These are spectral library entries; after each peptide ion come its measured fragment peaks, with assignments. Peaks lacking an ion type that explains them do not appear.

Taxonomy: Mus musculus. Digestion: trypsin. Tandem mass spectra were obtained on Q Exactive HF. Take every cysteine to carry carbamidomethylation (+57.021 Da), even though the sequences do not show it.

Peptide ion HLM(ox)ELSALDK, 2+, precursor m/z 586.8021
110.0716  1000 immonium H
129.1023  349 y1-H2O
130.0863  256 y1-NH3
147.1127  542 y1
223.1552  754 a2
244.1292  71 y2-H2O
251.1501  772 b2
262.1396  582 y2
375.2230  154 y3
527.2300  95 b4
533.2933  128 y5
554.8032  661 prec-CH4SO++
577.7971  116 prec-H2O++
640.3120  115 b5
646.3763  63 y6
709.3326  66 b6-H2O
734.3833  75 b7-CH4SO
775.4214  114 y7
780.3707  165 b7-H2O
798.3776  219 b7
847.4665  79 b8-CH4SO
858.4559  477 y8-CH4SO
911.4637  103 b8
922.4551  257 y8
962.4939  87 b9-CH4SO
971.5414  194 y9-CH4SO
1026.4955  129 b9
1035.5370  171 y9
P(correct): 99%